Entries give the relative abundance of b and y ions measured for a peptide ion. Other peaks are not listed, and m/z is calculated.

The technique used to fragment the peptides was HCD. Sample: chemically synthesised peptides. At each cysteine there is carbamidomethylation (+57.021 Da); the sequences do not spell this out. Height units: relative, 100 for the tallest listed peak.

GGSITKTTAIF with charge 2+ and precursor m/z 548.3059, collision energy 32
115.050 1 b2
166.086 100 y1
202.082 6 b3
279.170 16 y2
315.166 3 b4
409.224 3 b9++
416.214 9 b5
544.309 8 b6
645.357 9 b7
680.398 4 y6
746.404 8 b8
781.445 21 y7
817.441 82 b9
930.525 16 b10

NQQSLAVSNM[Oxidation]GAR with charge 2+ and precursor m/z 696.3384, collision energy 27
175.119 5 y1
243.109 62 b2
246.156 1 y2
303.178 6 y3
371.167 35 b3
450.213 5 y4
458.199 20 b4
511.258 4 y10++
564.256 16 y5
571.283 8 b5
575.288 8 y11++
639.317 4 y12++
642.321 13 b6
651.288 94 y6
741.389 9 b7
750.356 67 y7
821.393 100 y8
828.421 1 b8
934.477 40 y9
1021.510 70 y10
1149.568 52 y11

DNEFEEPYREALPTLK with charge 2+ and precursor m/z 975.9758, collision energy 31
147.113 20 y1
230.077 19 b2
260.197 23 y2
359.120 30 b3
361.245 7 y3
458.297 100 y4
506.188 6 b4
571.381 10 y5
594.343 9 y10++
635.231 6 b5
642.419 2 y6
655.270 4 b10++
658.864 9 y11++
690.789 8 b11++
723.385 2 y12++
747.331 4 b12++
764.273 4 b6
771.461 1 y7
796.920 14 y13++
861.441 4 y14++
918.462 19 y15++
927.562 4 y8
1180.491 3 b9
1187.678 31 y10
1309.533 5 b10
1316.721 10 y11
1380.570 17 b11
1445.763 6 y12
1493.654 61 b12
1691.755 4 b14
1804.839 2 b15

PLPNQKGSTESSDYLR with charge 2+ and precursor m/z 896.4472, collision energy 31
175.119 6 y1
211.144 6 b2
451.266 12 y3
550.298 1 b5
621.802 5 y11++
653.325 2 y5
678.393 1 b6
685.831 5 y12++
740.357 7 y6
742.852 8 y13++
791.379 100 y14++
847.921 10 y15++
869.400 5 y7
970.448 7 y8
1057.480 8 y9
1114.501 54 y10
1242.596 19 y11
1370.655 6 y12
1484.698 5 y13
1581.750 10 y14

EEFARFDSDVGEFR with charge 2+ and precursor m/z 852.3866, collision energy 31
175.119 24 y1
259.092 13 b2
322.187 71 y2
406.161 5 b3
451.230 2 y3
477.198 1 b4
508.251 8 y4
607.320 100 y5
614.291 3 y10++
633.299 8 b5
649.810 4 y11++
691.797 2 b12++
722.347 3 y6
723.344 39 y12++
780.367 2 b6
787.865 24 y13++
809.379 43 y7
895.394 35 b7
924.406 10 y8
982.427 2 b8
1071.474 17 y9
1097.453 59 b9
1196.522 5 b10
1253.543 4 b11
1382.586 24 b12
1529.654 4 b13

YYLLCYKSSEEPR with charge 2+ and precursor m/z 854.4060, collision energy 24
175.119 2 y1
272.172 100 y2
327.134 45 b2
401.214 19 y3
440.218 56 b3
530.257 7 y4
553.302 12 b4
578.259 19 y9++
617.289 15 y5
634.801 41 y10++
691.343 84 y11++
704.321 58 y6
713.333 12 b5
772.874 16 y12++
832.416 44 y7
876.396 14 b6
995.479 46 y8
1004.491 9 b7
1091.523 9 b8
1155.510 70 y9
1178.555 6 b9
1268.594 29 y10
1307.598 9 b10
1381.678 11 y11
1436.640 29 b11

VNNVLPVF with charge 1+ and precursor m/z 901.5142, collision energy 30
214.119 26 b2
265.155 7 y2
328.162 100 b3
362.207 40 y3
427.230 47 b4
475.292 16 y4
540.314 12 b5